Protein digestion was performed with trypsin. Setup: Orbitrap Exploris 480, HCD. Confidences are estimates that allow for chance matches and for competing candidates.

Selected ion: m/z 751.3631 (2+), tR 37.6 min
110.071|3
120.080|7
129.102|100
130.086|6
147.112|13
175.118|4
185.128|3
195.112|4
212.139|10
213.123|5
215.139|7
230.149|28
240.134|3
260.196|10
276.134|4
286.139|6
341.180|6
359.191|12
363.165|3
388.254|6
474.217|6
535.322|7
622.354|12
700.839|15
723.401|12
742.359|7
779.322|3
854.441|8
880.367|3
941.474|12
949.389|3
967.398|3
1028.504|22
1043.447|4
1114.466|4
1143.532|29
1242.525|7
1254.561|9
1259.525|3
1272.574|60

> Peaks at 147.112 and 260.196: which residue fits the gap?
That is a gap of 113.084, so it matches leucine or isoleucine (L/I) (residue mass 113.084).

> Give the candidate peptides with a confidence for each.
TKEDSSMTSFQIK
Probability correct: 99%

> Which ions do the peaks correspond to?
* 120.08 = imm F
* 129.10 = y1-H2O
* 130.09 = y1-NH3
* 147.11 = y1
* 212.14 = b2-H2O
* 213.12 = b2-NH3
* 230.15 = b2
* 260.20 = y2
* 276.13 = int FQ
* 341.18 = b3-H2O
* 359.19 = b3
* 363.17 = int SFQ
* 388.25 = y3
* 474.22 = b4
* 535.32 = y4
* 622.35 = y5
* 700.84 = y12 2+
* 723.40 = y6
* 742.36 = precursor-H2O 2+
* 779.32 = b7
* 854.44 = y7
* 880.37 = b8
* 941.47 = y8
* 949.39 = b9-H2O
* 967.40 = b9
* 1028.50 = y9
* 1114.47 = b10
* 1143.53 = y10
* 1242.53 = b11
* 1254.56 = y11-H2O
* 1272.57 = y11

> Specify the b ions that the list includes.
b2, b3, b4, b7, b8, b9, b10 and b11.

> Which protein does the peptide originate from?
BnaA09g14400D protein (BnaA09g14400D, A0A078I535, Brassica napus), residues 135 to 147; number of other genes with the same peptide: 1.

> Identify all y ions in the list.
y1, y2, y3, y4, y5, y6, y7, y8, y9, y10, y11 and y12.